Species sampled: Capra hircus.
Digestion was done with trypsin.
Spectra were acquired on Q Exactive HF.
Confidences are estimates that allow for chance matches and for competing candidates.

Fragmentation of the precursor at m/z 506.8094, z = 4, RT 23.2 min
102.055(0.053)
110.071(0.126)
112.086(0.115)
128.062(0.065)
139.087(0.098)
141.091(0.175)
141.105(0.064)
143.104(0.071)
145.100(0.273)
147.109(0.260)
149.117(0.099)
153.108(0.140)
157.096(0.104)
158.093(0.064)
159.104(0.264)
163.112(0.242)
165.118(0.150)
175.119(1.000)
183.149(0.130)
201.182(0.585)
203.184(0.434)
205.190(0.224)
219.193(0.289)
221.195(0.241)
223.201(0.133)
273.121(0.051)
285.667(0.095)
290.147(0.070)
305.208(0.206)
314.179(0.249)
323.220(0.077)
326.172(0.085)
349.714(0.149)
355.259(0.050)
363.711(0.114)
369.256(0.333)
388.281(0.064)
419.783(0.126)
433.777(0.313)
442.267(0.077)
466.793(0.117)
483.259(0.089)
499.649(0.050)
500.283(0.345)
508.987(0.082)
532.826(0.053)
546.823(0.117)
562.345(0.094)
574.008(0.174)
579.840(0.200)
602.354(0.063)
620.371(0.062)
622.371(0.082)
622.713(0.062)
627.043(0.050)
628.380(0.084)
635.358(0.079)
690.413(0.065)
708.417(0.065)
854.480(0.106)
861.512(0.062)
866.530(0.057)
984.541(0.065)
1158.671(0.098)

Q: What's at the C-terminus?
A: That is arginine (R).

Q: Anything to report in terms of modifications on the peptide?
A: Yes: an iTRAQ 8-plex tag on the N-terminus, an iTRAQ 8-plex tag on K1 and an iTRAQ 8-plex tag on K5.

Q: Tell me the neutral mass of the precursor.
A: 2023.208 Da, which is the difference m/z − 1.00728 multiplied by 4.

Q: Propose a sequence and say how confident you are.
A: {"[iTRAQ8plex]-K[iTRAQ8plex]EPEK[iTRAQ8plex]PIDR": "firm, 99%"}

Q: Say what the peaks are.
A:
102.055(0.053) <imm E>
110.071(0.126) <unknown>
112.086(0.115) <imm R-NH3>
128.062(0.065) <unknown>
139.087(0.098) <unknown>
141.091(0.175) <unknown>
141.105(0.064) <unknown>
143.104(0.071) <unknown>
145.100(0.273) <unknown>
147.109(0.260) <unknown>
149.117(0.099) <unknown>
153.108(0.140) <unknown>
157.096(0.104) <unknown>
158.093(0.064) <y1-NH3>
159.104(0.264) <unknown>
163.112(0.242) <unknown>
165.118(0.150) <unknown>
175.119(1.000) <y1>
183.149(0.130) <unknown>
201.182(0.585) <unknown>
203.184(0.434) <unknown>
205.190(0.224) <unknown>
219.193(0.289) <unknown>
221.195(0.241) <unknown>
223.201(0.133) <unknown>
273.121(0.051) <y2-NH3>
285.667(0.095) <unknown>
290.147(0.070) <y2>
305.208(0.206) <unknown>
314.179(0.249) <unknown>
323.220(0.077) <unknown>
326.172(0.085) <internal PID>
349.714(0.149) <unknown>
355.259(0.050) <unknown>
363.711(0.114) <unknown>
369.256(0.333) <b1^2+>
388.281(0.064) <unknown>
419.783(0.126) <unknown>
433.777(0.313) <b2^2+>
442.267(0.077) <unknown>
466.793(0.117) <y5^2+>
483.259(0.089) <y4-NH3>
499.649(0.050) <unknown>
500.283(0.345) <y4>
508.987(0.082) <b5^3+>
532.826(0.053) <unknown>
546.823(0.117) <b4^2+>
562.345(0.094) <unknown>
574.008(0.174) <unknown>
579.840(0.200) <y7^2+>
602.354(0.063) <unknown>
620.371(0.062) <unknown>
622.371(0.082) <unknown>
622.713(0.062) <unknown>
627.043(0.050) <unknown>
628.380(0.084) <unknown>
635.358(0.079) <y8-H2O^2+>
690.413(0.065) <unknown>
708.417(0.065) <unknown>
854.480(0.106) <unknown>
861.512(0.062) <unknown>
866.530(0.057) <unknown>
984.541(0.065) <unknown>
1158.671(0.098) <y7>

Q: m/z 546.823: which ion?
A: At m/z 546.823: b4^2+, corresponding to the first 4 residues (KEPE), charge 2+.

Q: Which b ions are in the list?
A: b1, b2, b4 and b5.